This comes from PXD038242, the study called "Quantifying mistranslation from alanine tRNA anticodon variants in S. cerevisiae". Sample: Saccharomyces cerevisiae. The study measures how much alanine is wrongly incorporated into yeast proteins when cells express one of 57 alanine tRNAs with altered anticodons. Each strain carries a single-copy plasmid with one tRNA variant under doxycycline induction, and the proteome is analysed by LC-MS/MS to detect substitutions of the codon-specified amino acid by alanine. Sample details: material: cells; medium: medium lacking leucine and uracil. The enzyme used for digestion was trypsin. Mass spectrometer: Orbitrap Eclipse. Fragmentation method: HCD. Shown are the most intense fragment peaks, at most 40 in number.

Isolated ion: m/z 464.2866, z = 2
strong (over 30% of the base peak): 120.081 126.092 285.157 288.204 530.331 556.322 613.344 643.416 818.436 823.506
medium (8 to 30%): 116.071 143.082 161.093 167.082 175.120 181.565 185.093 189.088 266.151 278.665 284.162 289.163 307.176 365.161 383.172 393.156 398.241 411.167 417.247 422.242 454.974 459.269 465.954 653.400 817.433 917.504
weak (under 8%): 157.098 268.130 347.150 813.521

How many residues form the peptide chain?
Residue count: 7.

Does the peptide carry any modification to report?
Yes, acetylation on K2.

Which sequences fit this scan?
NK(ac)LIEIR
Estimated confidence: 0.99
Other possibilities: none close

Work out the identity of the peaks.
126.092 → imm. K(ac)-NH3
175.120 → y1+
268.130 → b2-NH3+
285.157 → b2+
288.204 → y2+
398.241 → b3+
417.247 → y3+
530.331 → y4+
643.416 → y5+
813.521 → y6+

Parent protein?
Mitochondrial distribution and morphology protein 38 (MDM38, Q08179), residues 181 to 187.

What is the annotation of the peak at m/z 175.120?
mz=175.120; ion=y1+; description=the last residue (R), charge 1+

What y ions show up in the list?
y1, y2, y3, y4, y5 and y6.

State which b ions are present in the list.
b2 and b3.